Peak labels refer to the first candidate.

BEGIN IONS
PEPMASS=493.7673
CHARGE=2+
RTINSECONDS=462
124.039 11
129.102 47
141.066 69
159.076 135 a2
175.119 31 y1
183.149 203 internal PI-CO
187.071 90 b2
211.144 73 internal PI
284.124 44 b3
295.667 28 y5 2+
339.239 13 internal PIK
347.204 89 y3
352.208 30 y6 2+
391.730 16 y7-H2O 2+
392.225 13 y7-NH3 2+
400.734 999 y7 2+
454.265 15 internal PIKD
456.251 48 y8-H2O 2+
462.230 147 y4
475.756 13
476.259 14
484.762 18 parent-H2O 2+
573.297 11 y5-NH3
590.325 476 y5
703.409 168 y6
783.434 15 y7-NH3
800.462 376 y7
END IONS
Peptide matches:
1. GEPIKDTAR (almost certain)
Modified residues: none | Molecular formula: C41H71N13O15 | Calculated monoisotopic mass: 985.5193 Da | Mass error: +0.8 ppm | Intensity explained: 95% | Cleavages seen: 6 of 8 | Precursor neutral mass: 985.520 Da | Order taken from the database: G1-E2, T7-A8

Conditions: This sample is of Akkermansia muciniphila ATCC BAA-835 origin. Experimental condition: strain: MucT (ATCC BAA-835); material: cells; medium: basal medium; treatment: vehicle control; time: 21 h. Cleaved with trypsin. Instrument: Orbitrap Exploris 480, HCD.